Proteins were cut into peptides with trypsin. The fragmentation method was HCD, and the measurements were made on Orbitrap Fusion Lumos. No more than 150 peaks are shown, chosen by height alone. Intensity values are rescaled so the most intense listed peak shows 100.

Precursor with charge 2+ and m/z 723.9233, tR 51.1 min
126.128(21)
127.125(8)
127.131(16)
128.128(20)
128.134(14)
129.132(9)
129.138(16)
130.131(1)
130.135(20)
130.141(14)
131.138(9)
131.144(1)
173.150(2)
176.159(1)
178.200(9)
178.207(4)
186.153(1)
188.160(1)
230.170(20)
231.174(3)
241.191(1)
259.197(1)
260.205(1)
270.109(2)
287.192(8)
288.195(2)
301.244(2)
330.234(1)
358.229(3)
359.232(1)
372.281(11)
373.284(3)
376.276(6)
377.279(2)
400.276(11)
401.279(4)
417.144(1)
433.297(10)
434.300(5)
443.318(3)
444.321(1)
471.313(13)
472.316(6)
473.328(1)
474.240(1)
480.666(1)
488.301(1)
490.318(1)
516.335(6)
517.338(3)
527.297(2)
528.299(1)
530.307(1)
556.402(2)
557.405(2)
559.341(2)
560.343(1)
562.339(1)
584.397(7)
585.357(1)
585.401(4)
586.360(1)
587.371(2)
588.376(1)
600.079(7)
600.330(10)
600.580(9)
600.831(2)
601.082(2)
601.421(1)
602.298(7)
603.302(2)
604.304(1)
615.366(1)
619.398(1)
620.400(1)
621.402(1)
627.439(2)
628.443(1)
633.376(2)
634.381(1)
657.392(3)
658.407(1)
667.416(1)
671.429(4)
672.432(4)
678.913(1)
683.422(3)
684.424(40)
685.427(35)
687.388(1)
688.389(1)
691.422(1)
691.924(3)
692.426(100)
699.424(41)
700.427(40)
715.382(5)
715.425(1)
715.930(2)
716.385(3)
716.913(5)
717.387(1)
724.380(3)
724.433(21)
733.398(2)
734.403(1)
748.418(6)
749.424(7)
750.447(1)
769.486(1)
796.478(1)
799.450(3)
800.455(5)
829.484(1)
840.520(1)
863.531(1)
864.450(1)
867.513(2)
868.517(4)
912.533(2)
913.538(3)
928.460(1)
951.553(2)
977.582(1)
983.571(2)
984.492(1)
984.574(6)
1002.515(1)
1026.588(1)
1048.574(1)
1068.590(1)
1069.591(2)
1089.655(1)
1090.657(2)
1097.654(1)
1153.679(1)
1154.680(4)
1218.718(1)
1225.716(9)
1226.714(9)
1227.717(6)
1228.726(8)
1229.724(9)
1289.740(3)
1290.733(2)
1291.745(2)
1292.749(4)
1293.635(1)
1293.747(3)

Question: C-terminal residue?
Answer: That is lysine (K).

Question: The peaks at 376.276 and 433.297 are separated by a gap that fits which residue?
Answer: Difference 57.021, in line with glycine (G) (residue mass 57.021).

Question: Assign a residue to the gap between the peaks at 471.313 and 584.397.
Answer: The residue mass of leucine or isoleucine (L/I) is 113.084, which matches the gap of 113.084.

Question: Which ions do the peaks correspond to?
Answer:
  376.28 y1 +K(tmt)
  433.30 y2 +G
  748.42 y5 +PAM(ox)
  287.19 b1 +(tmt)-G
  400.28 b2 +I
  471.31 b3 +A
  584.40 b4 +L
  699.42 b5 +D
  796.48 b6 +P
  867.51 b7 +A
  516.34 y3-CH4SO
  587.37 y4-CH4SO
  684.42 y5-CH4SO
  799.45 y6-CH4SO
  912.53 y7-CH4SO
  983.57 y8-CH4SO
  259.20 a1
  372.28 a2
  443.32 a3
  556.40 a4
  671.43 a5
  691.92 parent-CH4SO++
  230.17 cleaved tag
  126.13 tag reporter
  127.13 tag reporter
  127.13 tag reporter
  128.13 tag reporter
  128.13 tag reporter
  129.13 tag reporter
  129.14 tag reporter
  130.13 tag reporter
  130.14 tag reporter
  130.14 tag reporter
  131.14 tag reporter
  131.14 tag reporter
  231.17 cleaved tag 13C
  288.20 b1 13C
  373.28 a2 13C
  377.28 y1 13C
  401.28 b2 13C
  434.30 y2 13C
  444.32 a3 13C
  472.32 b3 13C
  517.34 y3-CH4SO 13C
  585.40 b4 13C
  588.38 y4-CH4SO 13C
  685.43 y5-CH4SO 13C

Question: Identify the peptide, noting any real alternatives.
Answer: (tmt)-GIALDPAM(ox)GK(tmt) (confident)

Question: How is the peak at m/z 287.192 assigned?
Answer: m/z 287.192 is due to b1, that is, the first residue (G), charge 1+.

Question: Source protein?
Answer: Prolow-density lipoprotein receptor-related protein 1 (Lrp1, Q91ZX7), residues 328 to 337.

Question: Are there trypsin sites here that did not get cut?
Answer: There are none.

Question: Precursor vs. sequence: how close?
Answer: Since the calculated m/z is 723.9232, the error works out to +0.2 ppm.